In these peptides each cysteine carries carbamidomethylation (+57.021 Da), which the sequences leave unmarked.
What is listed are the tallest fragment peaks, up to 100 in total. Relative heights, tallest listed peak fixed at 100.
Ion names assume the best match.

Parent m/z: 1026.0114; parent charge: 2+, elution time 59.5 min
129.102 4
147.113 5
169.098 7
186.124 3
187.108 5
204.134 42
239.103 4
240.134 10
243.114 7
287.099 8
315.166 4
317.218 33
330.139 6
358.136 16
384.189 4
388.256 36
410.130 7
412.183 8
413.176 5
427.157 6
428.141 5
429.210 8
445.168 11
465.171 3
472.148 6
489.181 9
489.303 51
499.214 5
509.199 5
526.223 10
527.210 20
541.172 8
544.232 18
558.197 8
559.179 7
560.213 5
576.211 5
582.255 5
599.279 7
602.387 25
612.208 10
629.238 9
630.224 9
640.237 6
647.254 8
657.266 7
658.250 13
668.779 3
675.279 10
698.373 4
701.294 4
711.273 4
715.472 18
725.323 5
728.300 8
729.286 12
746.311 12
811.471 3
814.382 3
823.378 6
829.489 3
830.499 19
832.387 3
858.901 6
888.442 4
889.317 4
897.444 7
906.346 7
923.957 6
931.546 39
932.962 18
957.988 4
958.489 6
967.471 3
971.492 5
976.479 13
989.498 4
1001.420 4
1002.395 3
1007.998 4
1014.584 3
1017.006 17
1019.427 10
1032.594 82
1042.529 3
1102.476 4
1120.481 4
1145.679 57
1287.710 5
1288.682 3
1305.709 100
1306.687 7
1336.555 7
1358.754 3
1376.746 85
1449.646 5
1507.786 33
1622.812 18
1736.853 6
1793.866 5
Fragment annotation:
y1	147.11
y2	204.13
y3	317.22
y4	388.26
y5	489.30
y6	602.39
y7	715.47
y8	830.50
y9	931.55
y10	1032.59
y11	1145.68
y12	1305.71
y13	1376.75
y14	1507.79
y15	1622.81
y16	1736.85
y17	1793.87
y17 2+	897.44
y18 2+	932.96
y19 2+	976.48
b2	187.11
b4	315.17
b5	429.21
b6	544.23
b7	675.28
b8	746.31
b9	906.35
b10	1019.43
b11	1120.48
b13	1336.56
b14	1449.65
y1-H2O	129.10
y2-H2O	186.12
y10-H2O	1014.58
y12-NH3	1288.68
y17-H2O 2+	888.44
y18-H2O 2+	923.96
y19-H2O 2+	967.47
b2-H2O	169.10
b3-H2O	240.13
b5-NH3	412.18
b6-H2O	526.22
b6-NH3	527.21
b7-H2O	657.27
b7-NH3	658.25
b8-H2O	728.30
b8-NH3	729.29
b9-NH3	889.32
b10-H2O	1001.42
b10-NH3	1002.40
b11-H2O	1102.48
p-H2O 2+	1017.01
internal GND	287.10
internal SAGN	330.14
internal AGND	358.14
Ranking:
1. VSAGNDMACLTTDLLTALGK (almost certain, 99%)
PTMs: only the fixed ones | Elemental formula: C85H147N23O31S2 | Cleavages seen: 19 of 19 | Precursor neutral mass: 2050.008 Da

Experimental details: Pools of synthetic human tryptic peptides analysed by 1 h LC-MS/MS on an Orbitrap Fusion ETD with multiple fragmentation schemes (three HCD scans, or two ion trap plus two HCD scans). The sample: run type: standard. Peptides were fragmented with HCD. The peptides are synthetic standards.